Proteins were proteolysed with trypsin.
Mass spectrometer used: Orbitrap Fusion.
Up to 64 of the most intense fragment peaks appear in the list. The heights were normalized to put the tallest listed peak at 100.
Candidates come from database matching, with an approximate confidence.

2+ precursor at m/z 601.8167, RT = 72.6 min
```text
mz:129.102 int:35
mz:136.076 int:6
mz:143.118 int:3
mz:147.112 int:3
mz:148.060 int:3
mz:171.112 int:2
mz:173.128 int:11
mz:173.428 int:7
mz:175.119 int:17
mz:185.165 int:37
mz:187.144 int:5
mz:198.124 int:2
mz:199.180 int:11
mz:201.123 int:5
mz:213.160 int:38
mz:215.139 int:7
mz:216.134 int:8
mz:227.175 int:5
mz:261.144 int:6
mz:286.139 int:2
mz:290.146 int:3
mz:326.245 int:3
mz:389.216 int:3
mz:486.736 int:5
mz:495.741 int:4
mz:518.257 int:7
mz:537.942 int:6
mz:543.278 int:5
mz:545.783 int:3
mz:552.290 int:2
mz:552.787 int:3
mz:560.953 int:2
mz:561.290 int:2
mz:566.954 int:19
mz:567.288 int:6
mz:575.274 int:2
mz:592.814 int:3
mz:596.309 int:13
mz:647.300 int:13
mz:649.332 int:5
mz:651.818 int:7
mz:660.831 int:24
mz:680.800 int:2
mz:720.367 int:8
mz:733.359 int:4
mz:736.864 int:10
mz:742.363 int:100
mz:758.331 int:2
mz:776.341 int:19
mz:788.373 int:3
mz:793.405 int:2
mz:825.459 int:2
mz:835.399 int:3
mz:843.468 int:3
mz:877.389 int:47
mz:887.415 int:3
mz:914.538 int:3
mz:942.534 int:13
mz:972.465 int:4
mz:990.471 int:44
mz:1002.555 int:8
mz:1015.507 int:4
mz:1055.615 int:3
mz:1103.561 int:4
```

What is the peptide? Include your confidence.
VLLTEEEVDR
Assignment confidence: near certain, 99%

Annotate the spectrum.
- 175.119: y(1)
- 185.165: a(2)
- 187.144: int. LT-CO
- 199.180: int. LL-CO
- 213.160: b(2)
- 215.139: int. LT
- 227.175: int. LL
- 290.146: y(2)
- 326.245: b(3)
- 389.216: y(3)
- 486.736: y(8)-H2O 2+
- 495.741: y(8) 2+
- 518.257: y(4)
- 543.278: y(9)-H2O 2+
- 552.290: y(9) 2+
- 592.814: precursor-H2O 2+
- 647.300: y(5)
- 758.331: y(6)-H2O
- 776.341: y(6)
- 877.389: y(7)
- 972.465: y(8)-H2O
- 990.471: y(8)
- 1103.561: y(9)

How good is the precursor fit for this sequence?
-0.2 ppm, based on a calculated m/z of 601.8168.